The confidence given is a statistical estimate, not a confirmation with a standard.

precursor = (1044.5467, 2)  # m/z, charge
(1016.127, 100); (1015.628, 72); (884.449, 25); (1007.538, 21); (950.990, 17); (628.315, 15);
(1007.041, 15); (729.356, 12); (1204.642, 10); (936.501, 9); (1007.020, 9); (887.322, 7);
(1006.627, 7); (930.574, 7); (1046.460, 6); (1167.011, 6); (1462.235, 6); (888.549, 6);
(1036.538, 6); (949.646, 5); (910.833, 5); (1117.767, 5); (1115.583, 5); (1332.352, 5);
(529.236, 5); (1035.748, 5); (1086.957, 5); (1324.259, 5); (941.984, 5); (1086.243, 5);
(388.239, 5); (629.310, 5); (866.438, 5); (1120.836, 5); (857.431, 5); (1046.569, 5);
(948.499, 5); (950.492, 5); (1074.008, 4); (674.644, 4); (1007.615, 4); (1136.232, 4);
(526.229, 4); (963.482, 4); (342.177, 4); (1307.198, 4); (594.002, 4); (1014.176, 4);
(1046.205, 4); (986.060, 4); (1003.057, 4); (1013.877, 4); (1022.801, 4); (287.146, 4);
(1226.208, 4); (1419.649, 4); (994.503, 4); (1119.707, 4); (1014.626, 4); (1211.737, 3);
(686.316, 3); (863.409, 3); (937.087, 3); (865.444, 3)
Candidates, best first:
  (+42.01)-MLQNVTPHKLPGEGNAGLLG: very likely, 90%
Elemental formula: C91H150N26O28S | Precursor mass error: -2.2 ppm | Backbone bonds with an ion: 9 of 19 | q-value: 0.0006 | Order taken from the database: M1-L2, Q3-N4, P7-H8, K9-L10, P11-A16, G17-L18
Interpreted peaks:
(1016.127, 100) (?); (1015.628, 72) (?); (884.449, 25) (y10); (1007.538, 21) (b19^2 iso1); (950.990, 17) (?); (628.315, 15) (b5);
(1007.041, 15) (b19^2); (729.356, 12) (b6); (1204.642, 10) (b10); (936.501, 9) (?); (1007.020, 9) (?); (887.322, 7) (?);
(1006.627, 7) (?); (930.574, 7) (?); (1046.460, 6) (?); (1167.011, 6) (?); (1462.235, 6) (?); (888.549, 6) (?);
(1036.538, 6) (?); (949.646, 5) (?); (910.833, 5) (?); (1117.767, 5) (?); (1115.583, 5) (?); (1332.352, 5) (?);
(529.236, 5) (b4); (1035.748, 5) (?); (1086.957, 5) (?); (1324.259, 5) (?); (941.984, 5) (b18-NH3^2); (1086.243, 5) (?);
(388.239, 5) (?); (629.310, 5) (?); (866.438, 5) (y10-H2O); (1120.836, 5) (?); (857.431, 5) (?); (1046.569, 5) (?);
(948.499, 5) (?); (950.492, 5) (b18^2); (1074.008, 4) (?); (674.644, 4) (?); (1007.615, 4) (?); (1136.232, 4) (?);
(526.229, 4) (?); (963.482, 4) (b8); (342.177, 4) (?); (1307.198, 4) (?); (594.002, 4) (?); (1014.176, 4) (?);
(1046.205, 4) (?); (986.060, 4) (?); (1003.057, 4) (?); (1013.877, 4) (?); (1022.801, 4) (?); (287.146, 4) (b2);
(1226.208, 4) (?); (1419.649, 4) (?); (994.503, 4) (?); (1119.707, 4) (?); (1014.626, 4) (?); (1211.737, 3) (?);
(686.316, 3) (?); (863.409, 3) (?); (937.087, 3) (?); (865.444, 3) (b16^2)

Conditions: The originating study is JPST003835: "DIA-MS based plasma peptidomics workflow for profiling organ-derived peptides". The specimen is from Mus musculus. Sample details: material: cerebellum; extract: endogenous peptide extract. The peptides under study were measured in the absence of a protease digestion step. The mass spectrometer was timsTOF HT.